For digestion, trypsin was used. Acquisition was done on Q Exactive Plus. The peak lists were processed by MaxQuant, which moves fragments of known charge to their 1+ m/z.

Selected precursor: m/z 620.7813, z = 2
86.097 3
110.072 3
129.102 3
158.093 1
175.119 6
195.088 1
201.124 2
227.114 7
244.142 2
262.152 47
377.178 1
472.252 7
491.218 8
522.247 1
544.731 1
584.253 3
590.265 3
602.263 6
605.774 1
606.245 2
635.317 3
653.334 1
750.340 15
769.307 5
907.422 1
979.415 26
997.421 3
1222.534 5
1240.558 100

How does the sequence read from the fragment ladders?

Precursor (2+) at m/z 620.7813: neutral mass 1239.548 Da.

y ladder, starting at 19.018 for water plus a proton, read from the C-terminus:
y1 175.119: +156.101 = R
y2 262.152: +87.033 = S
y3 377.178: +115.026 = D
y4 491.218: +114.040 = N
y5 606.245: +115.027 = perhaps D
y6 769.307: +163.062 = Y
y8 997.421: +228.114 = a gap (could be D + L/I, or E + V, in either order)
Interval from the last y ion to the full peptide (MH+): 243.13 = a gap (could be D + K, or R + S, in either order)

Take a proton (1.007) as the start and read the b series from the N-terminus:
b2 244.142: +243.135 = a gap (could be D + K, or R + S, in either order)
b4 472.252: +228.110 = a gap (could be D + L/I, or E + V, or M + P, in either order)
b5 635.317: +163.065 = Y
b6 750.340: +115.023 = perhaps D
b8 979.415: +229.075 = a gap (could be D + N, in either order)
From the last b ion up to MH+ less water: 243.13 = a gap (could be D + K, or R + S, in either order)

These singly charged ions give only part of the sequence: [243.135][228.110]Y[115.023]NDSR.

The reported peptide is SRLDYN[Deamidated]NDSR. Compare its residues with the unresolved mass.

243.135 Da is SR, whose residues add up to 243.133.
228.110 Da is LD, whose residues add up to 228.111.
115.023 Da is N[Deamidated], whose residues add up to 115.027.
Peptide mass: 1239.548 Da (calculated).

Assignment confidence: 99%
Labelled peaks: 175.119 (y_1), 262.152 (y_2), 377.178 (y_3), 491.218 (y_4), 606.245 (y_5), 769.307 (y_6), 997.421 (y_8), 244.142 (b_2), 472.252 (b_4), 635.317 (b_5), 750.340 (b_6), 979.415 (b_8), 158.093 (y_1-NH3), 227.114 (b_2-NH3), 1240.558 (precursor), 86.097 (L/I immonium)